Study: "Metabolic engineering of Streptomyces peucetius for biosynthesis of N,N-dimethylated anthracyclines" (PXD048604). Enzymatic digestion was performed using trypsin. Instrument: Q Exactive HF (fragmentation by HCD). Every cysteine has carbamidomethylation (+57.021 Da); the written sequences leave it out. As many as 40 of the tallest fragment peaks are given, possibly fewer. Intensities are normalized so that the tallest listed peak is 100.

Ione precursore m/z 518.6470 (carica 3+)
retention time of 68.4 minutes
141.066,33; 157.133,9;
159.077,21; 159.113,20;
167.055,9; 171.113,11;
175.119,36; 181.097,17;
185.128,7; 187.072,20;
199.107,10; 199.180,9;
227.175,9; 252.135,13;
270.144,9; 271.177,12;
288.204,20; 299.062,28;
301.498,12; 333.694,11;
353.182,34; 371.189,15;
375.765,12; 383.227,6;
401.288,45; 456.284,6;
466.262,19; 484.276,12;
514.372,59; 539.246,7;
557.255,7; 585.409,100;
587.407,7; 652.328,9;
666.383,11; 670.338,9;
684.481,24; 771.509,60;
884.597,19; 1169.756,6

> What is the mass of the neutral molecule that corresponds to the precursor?
Subtract 1.00728 from the m/z and multiply the result by 3: 1552.919 Da.

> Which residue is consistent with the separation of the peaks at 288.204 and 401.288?
The peaks are 113.084 apart, matching leucine or isoleucine (L/I) with residue mass 113.084.

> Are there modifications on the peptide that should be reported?
Nope.

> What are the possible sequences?
ADPTATILSVALLLR (firm)

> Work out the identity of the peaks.
585.409: y5; 771.509: y7; 514.372: y4; 401.288: y3; 175.119: y1; 684.481: y6; 159.077: a2; 187.072: b2; 288.204: y2; 884.597: y8; 181.097: PT-H2O internal; 252.135: PTA-H2O internal; 484.276: PTATI internal; 271.177: y2-NH3; 171.113: VA internal; 199.107: PT internal; 270.144: PTA internal; 199.180: IL-CO internal; 157.133: AL-CO internal; 670.338: b7; 652.328: b7-H2O; 227.175: IL internal; 557.255: b6; 185.128: AL internal; 539.246: b6-H2O; 1169.756: y11

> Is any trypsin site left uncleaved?
There are none.

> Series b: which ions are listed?
b2, b6 and b7.

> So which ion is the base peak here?
Identity of m/z 585.409: y5 - the last 5 residues (ALLLR), charge 1+.

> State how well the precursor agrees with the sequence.
Theoretical m/z = 518.6469, thus error = +0.2 ppm.